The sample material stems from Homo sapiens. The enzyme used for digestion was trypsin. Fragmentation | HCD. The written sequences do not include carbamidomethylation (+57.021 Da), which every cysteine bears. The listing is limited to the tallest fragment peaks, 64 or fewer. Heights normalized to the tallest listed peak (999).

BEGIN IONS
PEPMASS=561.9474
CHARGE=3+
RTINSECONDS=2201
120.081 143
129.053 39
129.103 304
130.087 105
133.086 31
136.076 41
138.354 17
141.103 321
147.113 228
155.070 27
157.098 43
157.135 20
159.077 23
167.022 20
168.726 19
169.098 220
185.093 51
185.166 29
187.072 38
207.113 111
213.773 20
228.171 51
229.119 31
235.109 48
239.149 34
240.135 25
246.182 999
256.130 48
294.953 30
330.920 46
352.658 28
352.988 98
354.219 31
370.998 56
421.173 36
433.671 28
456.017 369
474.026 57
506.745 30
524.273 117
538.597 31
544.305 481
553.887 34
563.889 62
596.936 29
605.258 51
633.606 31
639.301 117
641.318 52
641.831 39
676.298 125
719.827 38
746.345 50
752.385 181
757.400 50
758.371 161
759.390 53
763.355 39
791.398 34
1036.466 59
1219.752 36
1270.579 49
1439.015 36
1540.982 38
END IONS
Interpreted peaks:
* 147.113 = y(1)
* 246.182 = y(2)
* 524.273 = y(4)
* 639.301 = y(5)
* 752.385 = y(6)
* 641.318 = y(11)^2
* 758.371 = y(13)^2
* 169.098 = b(2)
* 256.130 = b(3)
* 676.298 = b(7)
* 719.827 = b(13)^2
* 129.103 = y(1)-18
* 130.087 = y(1)-17
* 228.171 = y(2)-18
* 141.103 = a(2)
* 157.098 = int(PS-28)
* 159.077 = int(GT)
* 185.093 = int(PS)
* 207.113 = int(SF-28)
* 229.119 = int(ID)
* 235.109 = int(SF)
* 421.173 = int(FGTD)
* 605.258 = int(PSFGTD)
* 120.081 = immonium F
* 136.076 = immonium Y
Best hit: APSFGTDQKIDYDVK
Conf.: confident, 99%
Mods: none
Formula: C75H114N18O26
Error: +3.1 ppm
Share of listed intensity explained: 62%
Backbone bonds with an ion: 9 of 14
Protein's organism: Homo sapiens
Precursor neutral mass: 1682.820 Da
Order taken from the database: A1-P2, G5-D7, Q8-K9, Y12-D13